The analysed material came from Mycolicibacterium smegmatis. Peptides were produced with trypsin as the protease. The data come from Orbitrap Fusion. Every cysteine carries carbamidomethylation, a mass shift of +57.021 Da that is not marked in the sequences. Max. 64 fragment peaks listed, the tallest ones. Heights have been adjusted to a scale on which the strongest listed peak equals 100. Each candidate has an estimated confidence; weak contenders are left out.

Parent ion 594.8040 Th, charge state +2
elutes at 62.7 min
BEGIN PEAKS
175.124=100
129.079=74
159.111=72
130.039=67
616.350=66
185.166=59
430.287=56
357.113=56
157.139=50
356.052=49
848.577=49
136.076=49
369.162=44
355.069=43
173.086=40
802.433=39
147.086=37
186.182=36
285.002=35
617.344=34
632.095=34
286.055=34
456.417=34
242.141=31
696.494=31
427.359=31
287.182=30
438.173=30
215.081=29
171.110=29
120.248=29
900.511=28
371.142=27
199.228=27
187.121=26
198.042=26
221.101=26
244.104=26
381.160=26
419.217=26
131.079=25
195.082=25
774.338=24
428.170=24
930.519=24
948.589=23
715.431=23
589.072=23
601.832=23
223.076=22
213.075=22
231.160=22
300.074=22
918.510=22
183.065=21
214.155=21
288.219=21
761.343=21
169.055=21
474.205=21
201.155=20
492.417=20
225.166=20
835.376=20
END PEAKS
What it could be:
1) EEQSVWAALR, highly likely
Chemical formula: C52H81N15O17; Calculated monoisotopic mass: 1187.5935 Da; Precursor error: -0.0 ppm; Intensity explained: 16%; Bond coverage: 6 of 9; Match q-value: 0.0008; Species: Mycolicibacterium smegmatis
Peak labels: y1 at 175.124 | y5 at 616.350 | y4 at 430.287 | y7 at 802.433 | y5 iso1 at 617.344 | y8 at 930.519 | y6 at 715.431